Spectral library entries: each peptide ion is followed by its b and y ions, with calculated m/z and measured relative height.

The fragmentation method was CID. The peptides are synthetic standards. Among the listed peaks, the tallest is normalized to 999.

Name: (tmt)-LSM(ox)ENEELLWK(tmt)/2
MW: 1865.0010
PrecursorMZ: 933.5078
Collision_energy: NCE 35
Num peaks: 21
343.254 280 b1
376.276 639 y1
430.286 170 b2
562.355 999 y2
577.322 70 b3
675.439 509 y3
706.364 210 b4
762.384 10 y10++
788.523 470 y4
820.407 80 b5
917.566 290 y5
949.450 160 b6
1046.608 160 y6
1078.492 300 b7
1160.651 360 y7
1191.576 330 b8
1289.694 170 y8
1304.661 609 b9
1436.729 60 y9
1490.740 290 b10
1523.761 310 y10

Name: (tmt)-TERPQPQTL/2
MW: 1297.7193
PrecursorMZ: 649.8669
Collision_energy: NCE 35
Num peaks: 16
233.150 71 y2
331.218 143 b1
357.211 36 b4++
421.240 250 b5++
458.261 606 y4
460.260 464 b2
469.766 178 b6++
533.796 999 b7++
584.320 714 b8++
616.362 571 b3
683.372 214 y6
713.414 71 b4
839.473 464 y7
841.473 820 b5
968.516 214 y8
1066.584 143 b7

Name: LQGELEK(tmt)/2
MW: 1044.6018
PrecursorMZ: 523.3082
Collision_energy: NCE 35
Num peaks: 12
242.150 340 b2
299.171 50 b3
376.276 579 y1
402.737 40 y5++
428.214 230 b4
466.766 140 y6++
505.318 999 y2
541.298 140 b5
618.402 470 y3
670.341 210 b6
747.445 70 y4
804.466 929 y5